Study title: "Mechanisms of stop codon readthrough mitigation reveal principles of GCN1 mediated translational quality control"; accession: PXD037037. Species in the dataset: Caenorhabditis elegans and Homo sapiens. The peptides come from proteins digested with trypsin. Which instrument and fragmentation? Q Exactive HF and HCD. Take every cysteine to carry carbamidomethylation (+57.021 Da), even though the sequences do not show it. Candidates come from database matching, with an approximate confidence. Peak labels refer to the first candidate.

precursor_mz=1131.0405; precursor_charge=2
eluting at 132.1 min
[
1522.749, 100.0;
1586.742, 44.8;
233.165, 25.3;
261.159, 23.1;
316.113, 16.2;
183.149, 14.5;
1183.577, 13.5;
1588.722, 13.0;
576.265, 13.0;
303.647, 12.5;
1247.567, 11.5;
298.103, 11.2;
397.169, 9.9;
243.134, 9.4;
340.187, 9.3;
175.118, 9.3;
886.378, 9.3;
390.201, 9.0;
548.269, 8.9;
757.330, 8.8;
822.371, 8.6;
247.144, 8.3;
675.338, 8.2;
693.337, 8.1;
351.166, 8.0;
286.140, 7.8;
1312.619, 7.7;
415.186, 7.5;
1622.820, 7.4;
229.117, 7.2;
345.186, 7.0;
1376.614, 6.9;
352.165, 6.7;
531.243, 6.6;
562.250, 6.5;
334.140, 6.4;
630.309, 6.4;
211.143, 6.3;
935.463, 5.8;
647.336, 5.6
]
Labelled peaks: y1 = 175.118, y6 = 757.330, y7 = 886.378, y10 = 1247.567, y11 = 1376.614, y13 = 1586.742, b2 = 261.159, b3 = 390.201, b5 = 576.265, b6 = 675.338, y3-CH4SO = 345.186, y7-CH4SO = 822.371, y10-CH4SO = 1183.577, y11-CH4SO = 1312.619, y13-CH4SO = 1522.749, a2 = 233.165, a5 = 548.269, a6 = 647.336, internal-GEV = 286.140, internal-EGE-H2O = 298.103, internal-EGE = 316.113, internal-PLE = 340.187
Best hit: FLEGEVPLETFLENFSSM[Oxidation]R (confidence 0.99)
Formula: C102H153N23O33S
Monoisotopic mass: 2260.0722 Da
Mass error: -2.5 ppm
Matched intensity: 71%
Backbone bonds with an ion: 9 of 18
Protein: Vacuolar protein sorting-associated protein 37C (VPS37C, A5D8V6)
Location: 122-140
Stretches of unproven order: F1-L2, G4-E5, P7-L8, T10-L12, N14-M18